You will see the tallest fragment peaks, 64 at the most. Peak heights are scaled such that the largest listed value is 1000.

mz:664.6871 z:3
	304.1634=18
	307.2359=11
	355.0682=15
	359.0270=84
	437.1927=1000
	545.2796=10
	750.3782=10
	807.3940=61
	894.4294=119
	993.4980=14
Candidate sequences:
1) ANIVM[Oxidation]VLEIVSGGELFER (fairly confident)
Modified residues: oxidation on M5 | Explained intensity: 17% | Cleavages seen: 6 of 17 | Protein: Myosin light chain kinase, smooth muscle (MYLK, Q15746) | Species: Homo sapiens | Measured neutral mass: 1991.039 Da | Order taken from the database: A1-M5, V6-I9, G13-F16, E17-R18
Peak assignments: 304.1634 is y2; 545.2796 is b5; 750.3782 is y6; 807.3940 is y7; 894.4294 is y8; 993.4980 is y9

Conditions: Origin (species): Homo sapiens. Recorded for this sample: material: kidney glomeruli (laser-microdissected, FFPE biopsy); clinical group: membranous nephropathy. Proteolysis: trypsin. The instrument was Q Exactive.